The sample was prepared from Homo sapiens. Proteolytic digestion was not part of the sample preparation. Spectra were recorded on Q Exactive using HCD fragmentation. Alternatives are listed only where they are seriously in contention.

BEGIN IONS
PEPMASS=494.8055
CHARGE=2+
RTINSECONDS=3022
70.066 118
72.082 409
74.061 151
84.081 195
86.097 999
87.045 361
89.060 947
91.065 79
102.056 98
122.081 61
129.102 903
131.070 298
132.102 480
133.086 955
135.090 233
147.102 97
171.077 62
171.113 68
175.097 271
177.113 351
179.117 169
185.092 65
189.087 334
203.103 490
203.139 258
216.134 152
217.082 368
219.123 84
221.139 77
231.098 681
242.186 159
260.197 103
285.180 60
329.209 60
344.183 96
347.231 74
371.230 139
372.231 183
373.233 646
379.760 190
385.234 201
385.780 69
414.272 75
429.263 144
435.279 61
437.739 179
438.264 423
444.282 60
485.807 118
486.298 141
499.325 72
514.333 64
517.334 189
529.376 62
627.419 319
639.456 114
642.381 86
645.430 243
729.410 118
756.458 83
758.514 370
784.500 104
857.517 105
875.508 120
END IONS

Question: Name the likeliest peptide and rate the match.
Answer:
  TELKGLSKI 98%

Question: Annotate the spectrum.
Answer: 132.102 = y1, 260.197 = y2, 347.231 = y3, 517.334 = y5, 645.430 = y6, 758.514 = y7, 379.760 = y7^2, 444.282 = y8^2, 231.098 = b2, 344.183 = b3, 642.381 = b6, 729.410 = b7, 857.517 = b8, 429.263 = b8^2, 242.186 = y2-H2O, 499.325 = y5-H2O, 627.419 = y6-H2O, 435.279 = y8-H2O^2, 74.061 = a1, 203.103 = a2, 485.807 = prec-H2O^2, 486.298 = prec-NH3^2, 371.230 = int ELK, 84.081 = imm(K-NH3), 86.097 = imm(L/I), 102.056 = imm(E)

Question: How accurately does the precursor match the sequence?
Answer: By calculation the m/z is 494.8055, which means an error of 0.0 ppm.